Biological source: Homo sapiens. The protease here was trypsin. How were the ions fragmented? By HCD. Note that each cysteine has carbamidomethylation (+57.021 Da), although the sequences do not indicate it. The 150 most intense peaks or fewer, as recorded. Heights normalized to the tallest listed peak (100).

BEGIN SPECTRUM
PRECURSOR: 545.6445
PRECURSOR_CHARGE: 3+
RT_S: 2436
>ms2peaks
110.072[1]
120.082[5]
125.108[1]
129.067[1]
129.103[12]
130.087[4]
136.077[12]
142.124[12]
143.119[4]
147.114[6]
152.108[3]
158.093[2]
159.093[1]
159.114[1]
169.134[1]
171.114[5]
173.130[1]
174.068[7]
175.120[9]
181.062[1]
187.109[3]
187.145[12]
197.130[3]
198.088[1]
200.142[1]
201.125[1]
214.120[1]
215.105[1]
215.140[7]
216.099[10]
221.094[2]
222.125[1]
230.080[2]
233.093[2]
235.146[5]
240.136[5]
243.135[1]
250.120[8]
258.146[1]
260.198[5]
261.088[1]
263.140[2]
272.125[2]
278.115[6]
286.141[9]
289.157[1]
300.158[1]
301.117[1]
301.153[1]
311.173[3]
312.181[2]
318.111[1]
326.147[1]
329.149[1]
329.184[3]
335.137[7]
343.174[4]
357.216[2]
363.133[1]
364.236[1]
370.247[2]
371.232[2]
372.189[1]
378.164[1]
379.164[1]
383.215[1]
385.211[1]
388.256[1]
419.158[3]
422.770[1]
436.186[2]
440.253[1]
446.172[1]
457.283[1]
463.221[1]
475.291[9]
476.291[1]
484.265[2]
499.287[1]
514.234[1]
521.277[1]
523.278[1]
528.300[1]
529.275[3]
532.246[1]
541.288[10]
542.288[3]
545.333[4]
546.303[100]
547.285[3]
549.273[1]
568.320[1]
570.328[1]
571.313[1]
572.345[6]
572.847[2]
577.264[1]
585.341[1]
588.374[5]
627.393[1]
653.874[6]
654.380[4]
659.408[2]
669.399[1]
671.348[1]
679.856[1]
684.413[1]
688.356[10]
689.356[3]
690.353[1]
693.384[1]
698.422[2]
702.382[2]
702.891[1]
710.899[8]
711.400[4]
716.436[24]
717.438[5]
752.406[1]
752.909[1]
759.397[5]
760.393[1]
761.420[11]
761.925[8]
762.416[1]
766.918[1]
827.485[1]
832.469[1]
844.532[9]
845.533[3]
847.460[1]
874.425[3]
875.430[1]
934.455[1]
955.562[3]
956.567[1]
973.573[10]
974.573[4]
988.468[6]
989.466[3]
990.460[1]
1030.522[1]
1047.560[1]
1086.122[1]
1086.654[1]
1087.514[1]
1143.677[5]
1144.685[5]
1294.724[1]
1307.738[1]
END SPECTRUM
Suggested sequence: ITNYGIEKGALSQLK
Probability: 99%
Mods: none
Molecular formula: C73H123N19O23
Error: +4.7 ppm
Organism: Homo sapiens
Measured neutral mass: 1633.912 Da
Peak assignments: y1 = 147.11 | y2 = 260.20 | y3 = 388.26 | y4 = 475.29 | y5 = 588.37 | y6 = 659.41 | y7 = 716.44 | y8 = 844.53 | y8(2+) = 422.77 | y9 = 973.57 | y10 = 1086.65 | y11 = 1143.68 | y11(2+) = 572.35 | y12(2+) = 653.87 | y13(2+) = 710.90 | y14(2+) = 761.42 | b2 = 215.14 | b3 = 329.18 | b5 = 549.27 | b10 = 1047.56 | y1-H2O = 129.10 | y1-NH3 = 130.09 | y3-H2O = 370.25 | y3-NH3 = 371.23 | y4-H2O = 457.28 | y7-H2O = 698.42 | y9-H2O = 955.56 | y13-NH3(2+) = 702.38 | y14-H2O(2+) = 752.41 | y14-NH3(2+) = 752.91 | b2-H2O = 197.13 | b3-H2O = 311.17 | b5-NH3 = 532.25 | b10-NH3 = 1030.52 | b13-NH3(2+) = 679.86 | a2 = 187.15 | a5 = 521.28 | internal GA = 129.07 | internal GI-CO = 143.12 | internal GI = 171.11 | internal LS-CO = 173.13 | internal TN-H2O = 198.09 | internal LS = 201.13 | internal TN = 216.10 | internal YG = 221.09 | internal EK-H2O = 240.14 | internal IE = 243.14 | internal NY-CO = 250.12 | internal EK = 258.15 | internal NY = 278.12 | internal GIE = 300.16 | internal NYG = 335.14 | internal TNY = 379.16 | internal TNYG = 436.19 | internal YGIE = 463.22 | imm Y = 136.08 | y4 M+1 = 476.29 | y11(2+) M+1 = 572.85 | y12(2+) M+1 = 654.38 | y13(2+) M+1 = 711.40 | y7 M+1 = 717.44 | y14(2+) M+1 = 761.93 | y8 M+1 = 845.53 | y9-H2O M+1 = 956.57 | y9 M+1 = 974.57 | y11 M+1 = 1144.69